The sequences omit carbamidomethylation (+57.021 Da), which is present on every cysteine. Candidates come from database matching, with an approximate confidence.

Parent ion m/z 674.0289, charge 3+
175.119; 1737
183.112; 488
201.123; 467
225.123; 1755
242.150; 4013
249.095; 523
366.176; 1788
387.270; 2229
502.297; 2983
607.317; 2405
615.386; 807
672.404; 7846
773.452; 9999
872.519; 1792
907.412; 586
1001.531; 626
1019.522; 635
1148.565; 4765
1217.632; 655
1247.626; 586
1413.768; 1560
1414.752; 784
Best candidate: LQVEHPVSEEVTGIDLVR [medium, 75%]; LQVEHPVSEEVTGLDLVR [very low, 25%]
Mass alone cannot separate the I and L versions.
Measured neutral mass: 2019.065 Da
Ions assigned, assuming the first:
- 175.119: y1+
- 183.112: VT-H2O internal
- 201.123: VT internal
- 225.123: b2-NH3+
- 242.150: b2+
- 366.176: VEH internal
- 387.270: y3+
- 502.297: y4+
- 607.317: b5+
- 615.386: y5+
- 672.404: y6+
- 773.452: y7+
- 872.519: y8+
- 1019.522: b9+
- 1148.565: b10+
- 1217.632: y11+
- 1247.626: b11+
- 1413.768: y13+

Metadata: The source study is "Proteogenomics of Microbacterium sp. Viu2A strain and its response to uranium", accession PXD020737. The sample was obtained from Microbacterium sp. Sample conditions: strain: Viu2A. Proteins were digested with trypsin. Instrument of acquisition: Q Exactive HF.